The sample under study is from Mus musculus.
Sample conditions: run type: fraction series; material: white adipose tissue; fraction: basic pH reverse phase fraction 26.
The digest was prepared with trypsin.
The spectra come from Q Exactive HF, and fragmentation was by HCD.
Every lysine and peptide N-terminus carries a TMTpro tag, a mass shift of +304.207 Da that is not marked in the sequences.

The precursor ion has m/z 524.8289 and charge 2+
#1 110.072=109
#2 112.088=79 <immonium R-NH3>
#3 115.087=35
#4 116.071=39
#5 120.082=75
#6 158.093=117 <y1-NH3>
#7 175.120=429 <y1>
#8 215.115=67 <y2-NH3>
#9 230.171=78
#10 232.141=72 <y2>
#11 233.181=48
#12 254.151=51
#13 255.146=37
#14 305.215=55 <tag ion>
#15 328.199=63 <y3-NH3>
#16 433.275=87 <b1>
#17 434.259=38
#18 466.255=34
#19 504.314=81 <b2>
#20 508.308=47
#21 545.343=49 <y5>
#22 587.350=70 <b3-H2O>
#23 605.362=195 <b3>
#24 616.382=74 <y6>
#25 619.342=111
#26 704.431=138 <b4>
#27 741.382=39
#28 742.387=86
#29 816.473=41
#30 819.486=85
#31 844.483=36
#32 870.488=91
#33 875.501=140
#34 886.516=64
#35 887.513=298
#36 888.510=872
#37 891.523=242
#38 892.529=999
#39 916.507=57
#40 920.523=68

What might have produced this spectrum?
QATVLGR (0.99)

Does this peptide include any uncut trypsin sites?
No.

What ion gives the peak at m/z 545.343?
The peak at m/z 545.343 belongs to y5, i.e. the last 5 residues (TVLGR), charge 1+.

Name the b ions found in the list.
b1, b2, b3 and b4.